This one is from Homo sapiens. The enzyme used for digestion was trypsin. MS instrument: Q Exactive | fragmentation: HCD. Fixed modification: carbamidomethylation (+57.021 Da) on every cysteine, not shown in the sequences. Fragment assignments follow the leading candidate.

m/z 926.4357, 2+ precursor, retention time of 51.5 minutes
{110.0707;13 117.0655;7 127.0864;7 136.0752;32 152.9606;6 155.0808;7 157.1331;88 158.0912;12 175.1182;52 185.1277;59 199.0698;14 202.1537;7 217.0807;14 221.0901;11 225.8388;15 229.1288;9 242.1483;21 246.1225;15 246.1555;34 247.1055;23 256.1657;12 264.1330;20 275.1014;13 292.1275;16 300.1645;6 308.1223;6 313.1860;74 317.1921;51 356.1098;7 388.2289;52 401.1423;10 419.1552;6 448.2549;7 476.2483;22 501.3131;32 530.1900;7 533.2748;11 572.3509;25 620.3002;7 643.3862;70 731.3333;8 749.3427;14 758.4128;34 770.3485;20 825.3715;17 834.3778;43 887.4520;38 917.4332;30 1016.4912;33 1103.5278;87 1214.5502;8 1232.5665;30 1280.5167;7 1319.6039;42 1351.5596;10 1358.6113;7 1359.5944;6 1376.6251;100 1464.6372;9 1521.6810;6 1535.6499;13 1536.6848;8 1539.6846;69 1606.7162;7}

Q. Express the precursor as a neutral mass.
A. 1850.857 Da. Working: subtract the proton mass 1.00728 from the m/z, then multiply by 2.

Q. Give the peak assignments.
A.
ion	m/z
y1 +R	175.1182
y2 +A	246.1555
y3 +A	317.1921
y4 +A	388.2289
y5 +L	501.3131
y6 +A	572.3509
y7 +A	643.3862
y8 +D	758.4128
y9 +E	887.4520
y10 +E	1016.4912
y11 +S	1103.5278
y12 +E	1232.5665
y13 +S	1319.6039
y14 +G	1376.6251
y15 +Y	1539.6846
y15++	770.3485
y16++ +Q	834.3778
b2 +AL	185.1277
b3 +Q	313.1860
b4 +Y	476.2483
b5 +G	533.2748
b6 +S	620.3002
b7 +E	749.3427
b12	1280.5167
b13 +A	1351.5596
b14 +L	1464.6372
b16 +AA	1606.7162
y1-NH3	158.0912
y2-NH3	229.1288
y3-NH3	300.1645
y12-H2O	1214.5502
y14-H2O	1358.6113
y14-NH3	1359.5944
y15-H2O	1521.6810
y16-H2O++	825.3715
b7-H2O	731.3333
a2	157.1331
a4	448.2549
parent-H2O++	917.4332
int. SE-H2O	199.0698
int. SE	217.0807
int. YG	221.0901
int. LQ	242.1483
int. AAL	256.1657
int. QY-CO	264.1330
int. QY	292.1275
int. YGS	308.1223
imm. Y	136.0752

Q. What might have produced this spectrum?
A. ALQYGSESEEDAALAAAR
Reliability: very strong, 99%
Also possible: none in contention

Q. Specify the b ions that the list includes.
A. b2, b3, b4, b5, b6, b7, b12, b13, b14 and b16.

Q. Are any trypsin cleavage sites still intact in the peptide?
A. No, none.

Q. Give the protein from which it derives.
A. Protein polybromo-1 (PBRM1, Q86U86), residues 348 to 365.